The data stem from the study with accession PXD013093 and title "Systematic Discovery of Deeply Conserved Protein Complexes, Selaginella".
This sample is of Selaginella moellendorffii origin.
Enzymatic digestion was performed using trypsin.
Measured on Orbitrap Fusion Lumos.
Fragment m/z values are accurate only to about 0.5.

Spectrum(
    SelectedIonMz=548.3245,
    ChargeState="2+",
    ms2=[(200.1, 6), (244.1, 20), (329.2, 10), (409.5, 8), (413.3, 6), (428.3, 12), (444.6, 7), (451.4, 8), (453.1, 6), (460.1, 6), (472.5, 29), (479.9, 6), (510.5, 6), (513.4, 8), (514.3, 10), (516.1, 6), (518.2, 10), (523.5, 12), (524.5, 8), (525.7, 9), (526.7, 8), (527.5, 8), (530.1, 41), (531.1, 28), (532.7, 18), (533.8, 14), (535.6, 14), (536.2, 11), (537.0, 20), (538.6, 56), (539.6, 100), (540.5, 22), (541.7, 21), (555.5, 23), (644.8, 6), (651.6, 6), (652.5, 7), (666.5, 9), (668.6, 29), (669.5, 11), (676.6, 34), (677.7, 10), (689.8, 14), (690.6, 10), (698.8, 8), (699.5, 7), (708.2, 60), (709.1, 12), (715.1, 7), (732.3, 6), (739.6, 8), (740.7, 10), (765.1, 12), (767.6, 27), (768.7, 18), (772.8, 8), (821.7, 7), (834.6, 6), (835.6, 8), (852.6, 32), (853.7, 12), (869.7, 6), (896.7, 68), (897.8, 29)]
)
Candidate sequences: {"AQEVLPTIPK": "99%"}
Modified residues: none | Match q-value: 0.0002 | Source protein: Beta'-coat protein (SELMODRAFT_129743, D8T1D4)
Interpreted peaks: b2 200.1; y2 244.1; b3 329.2; b4 428.3; prec-18(2+) 539.6; y5 555.5; y6-17 651.6; y6 668.6; y6 iso1 669.5; b7 739.6; y7 767.6; b8-18 834.6; b8-17 835.6; b8 852.6; b8 iso1 853.7; y8 896.7; y8 iso1 897.8